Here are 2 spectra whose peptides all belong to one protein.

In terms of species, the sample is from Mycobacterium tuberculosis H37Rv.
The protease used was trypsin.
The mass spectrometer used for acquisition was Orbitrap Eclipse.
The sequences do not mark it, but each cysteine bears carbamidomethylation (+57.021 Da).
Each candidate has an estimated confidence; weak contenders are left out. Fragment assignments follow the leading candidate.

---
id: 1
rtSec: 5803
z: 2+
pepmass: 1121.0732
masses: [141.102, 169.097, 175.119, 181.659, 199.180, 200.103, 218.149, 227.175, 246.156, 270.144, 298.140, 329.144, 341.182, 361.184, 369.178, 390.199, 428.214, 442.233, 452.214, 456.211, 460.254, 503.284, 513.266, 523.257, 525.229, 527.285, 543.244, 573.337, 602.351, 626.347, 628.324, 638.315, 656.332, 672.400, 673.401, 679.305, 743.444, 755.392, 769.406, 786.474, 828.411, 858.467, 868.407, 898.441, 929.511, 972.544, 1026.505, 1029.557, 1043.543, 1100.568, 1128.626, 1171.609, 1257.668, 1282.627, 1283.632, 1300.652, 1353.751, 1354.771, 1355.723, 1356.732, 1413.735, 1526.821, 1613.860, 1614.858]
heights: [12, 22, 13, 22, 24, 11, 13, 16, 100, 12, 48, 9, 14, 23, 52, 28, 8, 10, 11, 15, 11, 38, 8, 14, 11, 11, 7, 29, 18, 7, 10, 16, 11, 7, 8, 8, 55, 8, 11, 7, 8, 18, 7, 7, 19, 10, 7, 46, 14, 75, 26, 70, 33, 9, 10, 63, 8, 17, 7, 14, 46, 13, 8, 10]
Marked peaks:
y1 +R: 175.119
y2 +A: 246.156
y3 +D: 361.184
y4 +V: 460.254
y5 +L: 573.337
y6 +V: 672.400
y7 +A: 743.444
y8 +D: 858.467
y9 +A: 929.511
y10 +N: 1043.543
y11 +G: 1100.568
y12 +A: 1171.609
y13 +E: 1300.652
y14 +L: 1413.735
y15 +L: 1526.821
y16 +S: 1613.860
b3 +TAP: 270.144
b4 +A: 341.182
b9: 828.411
y13-H2O: 1282.627
y13-NH3: 1283.632
y15-NH3++: 755.392
b5-H2O: 452.214
b6-H2O: 523.257
int AP-CO: 141.102
int AP: 169.097
int PAE: 298.140
int APAE: 369.178
int PAEAS: 456.211
int PAEASS: 543.244
y16 isotope: 1614.858
Sequence: TAPAEASSLLEAGNADAVLVDAR, probability 99%
Probable co-eluting peptide: IIAQEDDTVEVGGELAVIGDAK, charge 2, m/z 1121.57; its peaks: y2 218.149, b2 227.175, y4 390.199, y5 503.284, y6 602.351, y8 786.474, y10 972.544, y11 1029.557, y12 1128.626, y13 1257.668, y14 1356.732

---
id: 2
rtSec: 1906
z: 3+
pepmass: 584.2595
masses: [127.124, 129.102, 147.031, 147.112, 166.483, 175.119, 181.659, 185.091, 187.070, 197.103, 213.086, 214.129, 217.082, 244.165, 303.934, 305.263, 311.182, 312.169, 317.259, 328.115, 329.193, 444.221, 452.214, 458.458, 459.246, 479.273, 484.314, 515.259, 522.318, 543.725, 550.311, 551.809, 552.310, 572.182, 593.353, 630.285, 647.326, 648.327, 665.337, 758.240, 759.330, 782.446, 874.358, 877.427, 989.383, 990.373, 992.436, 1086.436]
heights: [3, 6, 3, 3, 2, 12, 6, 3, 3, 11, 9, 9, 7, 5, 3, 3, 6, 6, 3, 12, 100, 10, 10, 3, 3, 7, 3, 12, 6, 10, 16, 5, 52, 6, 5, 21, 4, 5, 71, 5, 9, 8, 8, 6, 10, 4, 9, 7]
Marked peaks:
y1 +R: 175.119
y3 +PG: 329.193
y4 +D: 444.221
y5 +A: 515.259
y6 +D: 630.285
y7 +E: 759.330
y8 +D: 874.358
y9 +D: 989.383
y10 +P: 1086.436
y10++: 543.725
b2 +GR: 214.129
b3 +P: 311.182
b5 +PA: 479.273
b6 +A: 550.311
b7 +D: 665.337
b10 +PDD: 992.436
y3-NH3: 312.169
b2-NH3: 197.103
b7-H2O: 647.326
a6: 522.318
int DP-CO: 185.091
int AD: 187.070
int DP: 213.086
int DPD: 328.115
int PPAAD: 452.214
int PDDED: 572.182
Sequence: GRPPAADPDDEDADPGR, probability 99%

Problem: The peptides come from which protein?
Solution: Transcriptional regulatory protein (Rv0818, O53830).

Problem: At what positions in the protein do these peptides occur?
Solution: TAPAEASSLLEAGNADAVLVDAR (29-51), GRPPAADPDDEDADPGR (225-241).

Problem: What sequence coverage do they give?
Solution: Coverage by residue: 40 of 255 (16%).